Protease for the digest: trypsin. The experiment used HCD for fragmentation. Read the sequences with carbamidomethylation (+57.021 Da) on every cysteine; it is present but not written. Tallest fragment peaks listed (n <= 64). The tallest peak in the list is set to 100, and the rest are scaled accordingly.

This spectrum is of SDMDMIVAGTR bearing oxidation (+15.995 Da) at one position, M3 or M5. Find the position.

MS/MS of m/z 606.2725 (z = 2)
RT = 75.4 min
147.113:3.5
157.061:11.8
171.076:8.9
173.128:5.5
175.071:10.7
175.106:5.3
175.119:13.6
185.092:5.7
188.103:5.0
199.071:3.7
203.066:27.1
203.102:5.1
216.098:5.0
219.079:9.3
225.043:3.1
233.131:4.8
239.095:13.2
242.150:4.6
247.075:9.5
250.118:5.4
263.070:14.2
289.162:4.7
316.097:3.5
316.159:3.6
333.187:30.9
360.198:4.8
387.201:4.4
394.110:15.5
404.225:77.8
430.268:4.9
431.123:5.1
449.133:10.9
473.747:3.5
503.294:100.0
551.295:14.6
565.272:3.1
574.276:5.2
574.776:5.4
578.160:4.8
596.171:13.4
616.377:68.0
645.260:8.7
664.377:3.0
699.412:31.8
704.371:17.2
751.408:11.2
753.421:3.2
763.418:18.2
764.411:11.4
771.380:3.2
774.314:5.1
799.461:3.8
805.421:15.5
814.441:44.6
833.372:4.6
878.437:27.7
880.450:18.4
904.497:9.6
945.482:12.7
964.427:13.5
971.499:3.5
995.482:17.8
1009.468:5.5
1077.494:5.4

Ion evidence (b4 at 449.133, y7 at 763.418 and y8 at 878.437) fits M5, not M3. Result: site M5, SDMDM[Oxidation]IVAGTR.

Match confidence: 0.99
Assignments: a2 = 175.071, y1 = 175.119, b2 = 203.066, DM-CO internal = 219.079, DM internal = 247.075, DM[Oxidation] internal = 263.070, b3-H2O = 316.097, y3-NH3 = 316.159, y3 = 333.187, M[Oxidation]IV internal = 360.198, y4-NH3 = 387.201, MDM[Oxidation] internal = 394.110, y4 = 404.225, b4-H2O = 431.123, b4 = 449.133, y5 = 503.294, precursor-CH4SO 2+ = 574.276, precursor-CH4SO 2+ isotope = 574.776, b5-H2O = 578.160, b5 = 596.171, y6 = 616.377, y7-CH4SO = 699.412, y7 = 763.418, y8-CH4SO = 814.441, y8 = 878.437, y9-CH4SO = 945.482